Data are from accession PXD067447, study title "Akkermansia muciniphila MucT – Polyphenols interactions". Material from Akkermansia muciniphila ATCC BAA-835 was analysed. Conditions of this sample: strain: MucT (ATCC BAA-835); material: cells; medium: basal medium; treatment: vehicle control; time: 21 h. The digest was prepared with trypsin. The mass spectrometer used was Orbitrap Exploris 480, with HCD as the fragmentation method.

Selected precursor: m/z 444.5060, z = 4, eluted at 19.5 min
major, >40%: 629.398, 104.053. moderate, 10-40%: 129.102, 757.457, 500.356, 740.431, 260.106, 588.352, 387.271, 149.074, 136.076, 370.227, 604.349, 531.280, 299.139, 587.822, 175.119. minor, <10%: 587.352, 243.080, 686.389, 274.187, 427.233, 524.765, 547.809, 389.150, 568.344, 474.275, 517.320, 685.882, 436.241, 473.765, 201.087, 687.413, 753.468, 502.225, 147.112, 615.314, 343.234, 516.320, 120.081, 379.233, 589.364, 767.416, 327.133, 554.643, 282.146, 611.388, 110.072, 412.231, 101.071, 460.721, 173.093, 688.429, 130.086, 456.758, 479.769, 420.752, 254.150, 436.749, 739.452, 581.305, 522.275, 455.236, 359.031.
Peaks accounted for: 147.112 (y1) | 343.234 (y3) | 568.344 (y6) | 753.468 (y8) | 474.275 (y10++) | 547.809 (y11++) | 604.349 (y12++) | 685.882 (y13++) | 767.416 (y14++) | 554.643 (y15+++) | 129.102 (y1-H2O) | 130.086 (y1-NH3) | 531.280 (b9-H2O++) | 110.072 (immonium H) | 120.081 (immonium F) | 136.076 (immonium Y) | 686.389 (y13++ iso1)
Sequences that fit:
  IKYYLFGHGKPGAPVK (0.99)
PTMs: none; Chemical formula: C87H131N21O19; Monoisotopic mass: 1773.9930 Da; Bonds covered: 10 of 15; Organism: Akkermansia muciniphila